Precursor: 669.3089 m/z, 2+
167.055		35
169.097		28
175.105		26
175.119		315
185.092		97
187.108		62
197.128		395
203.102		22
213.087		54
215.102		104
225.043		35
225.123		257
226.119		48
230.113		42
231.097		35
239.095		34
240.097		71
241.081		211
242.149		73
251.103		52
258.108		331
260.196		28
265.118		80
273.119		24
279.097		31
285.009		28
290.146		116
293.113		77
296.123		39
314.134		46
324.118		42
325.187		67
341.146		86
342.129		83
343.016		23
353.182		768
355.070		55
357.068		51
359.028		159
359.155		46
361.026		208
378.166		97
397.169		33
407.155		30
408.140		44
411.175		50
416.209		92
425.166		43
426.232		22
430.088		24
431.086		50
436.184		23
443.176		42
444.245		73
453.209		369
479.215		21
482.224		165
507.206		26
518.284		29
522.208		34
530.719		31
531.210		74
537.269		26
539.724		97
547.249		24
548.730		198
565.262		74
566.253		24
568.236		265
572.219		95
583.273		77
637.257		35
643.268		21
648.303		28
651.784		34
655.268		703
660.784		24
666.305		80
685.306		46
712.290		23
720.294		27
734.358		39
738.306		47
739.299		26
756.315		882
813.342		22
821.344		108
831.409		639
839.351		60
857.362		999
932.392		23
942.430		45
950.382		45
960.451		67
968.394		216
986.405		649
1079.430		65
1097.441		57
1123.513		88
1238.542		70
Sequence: VDYEPSEEEIK
Probability: 0.90
Elemental formula: C58H88N12O24 | Protein match: PpiC domain-containing protein (aq_592, O66854) | Protein positions: 194-204 | Protein's organism: Aquifex aeolicus | Precursor neutral mass: 1336.603 Da
Explained peaks: 187.108 a2+, 215.102 b2+, 260.196 y2+, 378.166 b3+, 416.209 y7++, 479.215 a4+, 507.206 b4+, 518.284 y4+, 734.358 y6+, 831.409 y7+, 960.451 y8+, 1123.513 y9+, 1238.542 y10+

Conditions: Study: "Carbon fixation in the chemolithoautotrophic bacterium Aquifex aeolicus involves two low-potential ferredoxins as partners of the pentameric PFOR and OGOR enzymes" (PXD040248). Organism: Aquifex aeolicus. Sample conditions: strain: VF5; material: cells; medium: SME mineral medium with thiosulfate under H2/CO2; time: late exponential phase; extract: total protein extract (5% SDS), S-Trap digestion. Digestion was done with trypsin. Fragmentation was carried out by HCD, with Q Exactive as the instrument.